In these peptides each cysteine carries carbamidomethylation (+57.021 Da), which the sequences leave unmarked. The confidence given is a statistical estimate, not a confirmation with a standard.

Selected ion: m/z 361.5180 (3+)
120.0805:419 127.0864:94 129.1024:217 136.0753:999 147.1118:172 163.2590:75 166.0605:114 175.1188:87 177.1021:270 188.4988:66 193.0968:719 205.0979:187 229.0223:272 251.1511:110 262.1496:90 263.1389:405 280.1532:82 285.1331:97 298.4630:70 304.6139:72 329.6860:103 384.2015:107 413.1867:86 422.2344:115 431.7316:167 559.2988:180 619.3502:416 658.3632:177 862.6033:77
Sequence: GYGFVHFQK
Probability correct: 99%
Calculated monoisotopic mass: 1081.5345 Da | Mass error: -2.2 ppm | Explained intensity: 66% | Backbone bonds with an ion: 5 of 8 | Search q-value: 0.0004 | Stretches of unproven order: G1-Y2, G3-F4, F7-Q8
Explained peaks: Imm-F = 120.0805, y1-H2O = 129.1024, Imm-Y = 136.0753, y1 = 147.1118, int GF-CO = 177.1021, a2 = 193.0968, int GF = 205.0979, y4^2+ = 280.1532, int HF = 285.1331, y5^2+ = 329.6860, int FVH = 384.2015, y3 = 422.2344, y7^2+ = 431.7316, y4 = 559.2988, y5 = 658.3632

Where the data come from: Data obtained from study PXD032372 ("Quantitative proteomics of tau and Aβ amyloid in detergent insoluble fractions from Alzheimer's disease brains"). In terms of species, the sample is from Homo sapiens. Conditions of this sample: material: frontal cortex; clinical group: Alzheimer's disease. The sample was digested using trypsin. Spectra were recorded on Orbitrap Eclipse using HCD fragmentation.